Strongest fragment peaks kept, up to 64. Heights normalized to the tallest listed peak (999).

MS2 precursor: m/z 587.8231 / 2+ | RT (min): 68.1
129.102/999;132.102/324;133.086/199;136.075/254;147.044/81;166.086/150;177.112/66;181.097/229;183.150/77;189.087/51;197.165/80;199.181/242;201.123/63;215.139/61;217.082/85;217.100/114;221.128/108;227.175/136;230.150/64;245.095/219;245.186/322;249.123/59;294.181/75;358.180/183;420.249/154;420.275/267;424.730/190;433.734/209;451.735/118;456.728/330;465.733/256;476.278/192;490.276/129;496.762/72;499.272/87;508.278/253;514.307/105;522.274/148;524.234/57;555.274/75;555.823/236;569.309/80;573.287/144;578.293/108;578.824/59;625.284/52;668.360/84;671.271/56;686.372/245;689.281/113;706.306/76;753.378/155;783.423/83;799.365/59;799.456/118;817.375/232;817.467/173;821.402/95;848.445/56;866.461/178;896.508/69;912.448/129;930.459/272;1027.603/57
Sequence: M(+15.99)PLDDTKLII, almost certain
Formula: C52H91N11O17S
Monoisotopic mass: 1173.6315 Da
Share of listed intensity explained: 44%
Backbone bonds with an ion: 7 of 9
Species: Homo sapiens
Order not shown by the fragments: D4-T6
Labelled peaks:
129.102/999 ?;132.102/324 y1;133.086/199 ?;136.075/254 ?;147.044/81 ?;166.086/150 ?;177.112/66 ?;181.097/229 b2-CH4SO;183.150/77 ?;189.087/51 ?;197.165/80 ?;199.181/242 ?;201.123/63 ?;215.139/61 ?;217.082/85 ?;217.100/114 a2;221.128/108 ?;227.175/136 y2-H2O;230.150/64 ?;245.095/219 b2;245.186/322 y2;249.123/59 ?;294.181/75 b3-CH4SO;358.180/183 b3;420.249/154 ?;420.275/267 ?;424.730/190 ?;433.734/209 ?;451.735/118 ?;456.728/330 b8-H2O^2;465.733/256 b8^2;476.278/192 ?;490.276/129 ?;496.762/72 ?;499.272/87 ?;508.278/253 ?;514.307/105 y9^2;522.274/148 b9^2;524.234/57 b5-CH4SO;555.274/75 ?;555.823/236 precursor-CH4SO^2;569.309/80 ?;573.287/144 ?;578.293/108 ?;578.824/59 ?;625.284/52 b6-CH4SO;668.360/84 ?;671.271/56 b6-H2O;686.372/245 ?;689.281/113 b6;706.306/76 ?;753.378/155 b7-CH4SO;783.423/83 ?;799.365/59 b7-H2O;799.456/118 y7-H2O;817.375/232 b7;817.467/173 y7;821.402/95 ?;848.445/56 ?;866.461/178 b8-CH4SO;896.508/69 ?;912.448/129 b8-H2O;930.459/272 b8;1027.603/57 y9

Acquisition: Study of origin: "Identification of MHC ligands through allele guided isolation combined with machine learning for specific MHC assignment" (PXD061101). Organism(s): Homo sapiens. Conditions of this sample: strain: LP-1; material: cell line MHC class I immunopeptides; extract: 35% acetonitrile C18 elution. No enzymatic digestion preceded the measurement of these peptides. The instrument was Q Exactive, and the fragmentation method was HCD.